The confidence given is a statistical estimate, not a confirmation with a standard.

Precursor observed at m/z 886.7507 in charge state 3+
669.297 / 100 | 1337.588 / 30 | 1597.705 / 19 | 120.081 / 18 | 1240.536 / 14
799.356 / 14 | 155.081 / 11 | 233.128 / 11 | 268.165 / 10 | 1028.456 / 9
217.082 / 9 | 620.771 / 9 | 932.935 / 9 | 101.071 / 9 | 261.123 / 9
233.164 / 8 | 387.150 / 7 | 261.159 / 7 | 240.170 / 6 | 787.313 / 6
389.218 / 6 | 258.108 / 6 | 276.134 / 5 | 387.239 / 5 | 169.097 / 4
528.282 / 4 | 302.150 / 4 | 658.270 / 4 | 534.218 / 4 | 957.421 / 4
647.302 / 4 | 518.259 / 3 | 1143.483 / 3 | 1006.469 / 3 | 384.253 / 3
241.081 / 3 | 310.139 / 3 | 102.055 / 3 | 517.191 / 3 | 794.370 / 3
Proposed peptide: LFQEEFPGIPYPPDAAVEC(+57.02)HRGE
Probability correct: 99%
Alternatives: nothing close
Precursor error: +3.1 ppm | Explained intensity: 91% | Cleavages seen: 13 of 22 | Precursor neutral mass: 2657.230 Da | Peptide ends: one end was not made by the enzyme
Peak labels:
  101.071 imm. Q
  102.055 imm. E
  120.081 imm. F
  155.081 int. PG
  233.128 int. PY-CO
  233.164 a2
  258.108 int. QE
  261.123 int. PY
  261.159 b2
  268.165 int. PGI
  276.134 int. FQ
  302.150 int. FPG
  310.139 int. PPD
  387.150 int. QEE
  389.218 b3
  518.259 b4
  528.282 int. PGIPY
  534.218 int. FQEE
  620.771 y11++
  647.302 b5
  658.270 y5
  669.297 y12++
  787.313 y6
  794.370 b6
  799.356 y14++
  932.935 y17++
  957.421 y8
  1006.469 y18++
  1028.456 y9
  1143.483 y10
  1240.536 y11
  1337.588 y12
  1597.705 y14

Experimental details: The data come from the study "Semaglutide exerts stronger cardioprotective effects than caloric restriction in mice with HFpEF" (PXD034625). Organism of origin: Mus musculus. Proteins from plasma digested with trypsin, peptides fractionated offline (Dionex Ultimate 3000), separated by Easy-nLC 1200 and measured on Orbitrap Exploris 480 or Q Exactive HF; DDA library runs, DIA for samples. Experimental condition: material: blood plasma. The proteins were cleaved with trypsin. For these spectra the fragmentation method was HCD.